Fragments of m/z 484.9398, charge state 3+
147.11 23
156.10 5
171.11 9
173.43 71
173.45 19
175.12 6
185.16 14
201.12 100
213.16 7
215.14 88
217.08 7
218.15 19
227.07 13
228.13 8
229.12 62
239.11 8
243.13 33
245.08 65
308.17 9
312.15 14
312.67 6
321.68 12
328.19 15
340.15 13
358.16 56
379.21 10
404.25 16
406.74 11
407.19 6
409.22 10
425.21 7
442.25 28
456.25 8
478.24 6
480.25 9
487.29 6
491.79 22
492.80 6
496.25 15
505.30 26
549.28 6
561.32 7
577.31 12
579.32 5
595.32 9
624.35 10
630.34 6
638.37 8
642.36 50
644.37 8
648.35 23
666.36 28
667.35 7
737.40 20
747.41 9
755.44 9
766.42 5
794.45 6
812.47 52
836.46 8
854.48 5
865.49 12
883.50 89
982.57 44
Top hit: IEDIVAGIHTSVAK - 0.99
Modifications: none; Elemental formula: C64H109N17O21; Matched intensity: 74%; Backbone bonds with an ion: 11 of 13; Species: Clostridioides difficile; Precursor neutral mass: 1451.798 Da; Order not shown by the fragments: I1-E2, S11-V12
Peak annotations: y1 147.11; internal VA 171.11; internal IV-28 185.16; y2-17 201.12; internal IV 213.16; a2 215.14; internal ED-28 217.08; y2 218.15; internal ED-18 227.07; internal VAG 228.13; internal DI 229.12; internal HT 239.11; b2 243.13; internal ED 245.08; internal GIH 308.17; y6-18^2+ 312.67; y6^2+ 321.68; internal DIV 328.19; b3-18 340.15; b3 358.16; internal AGIH 379.21; y4 404.25; y8^2+ 406.74; internal GIHT 409.22; internal HTSV 425.21; y9^2+ 442.25; y10^2+ 491.79; y5 505.30; y6-18 624.35; y6 642.36; y7 755.44; y8-18 794.45; y8 812.47; y9-18 865.49; y9 883.50; y10 982.57

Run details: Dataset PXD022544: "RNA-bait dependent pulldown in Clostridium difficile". The sample comes from Clostridioides difficile 630. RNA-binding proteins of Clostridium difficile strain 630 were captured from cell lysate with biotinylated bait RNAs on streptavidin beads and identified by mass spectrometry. Sample conditions: strain: 630; material: cell lysate; extract: RNA-bait pull-down eluate (streptavidin beads). Digestion enzyme: trypsin. Mass spectrometer: Orbitrap Fusion. Fragmentation method: HCD.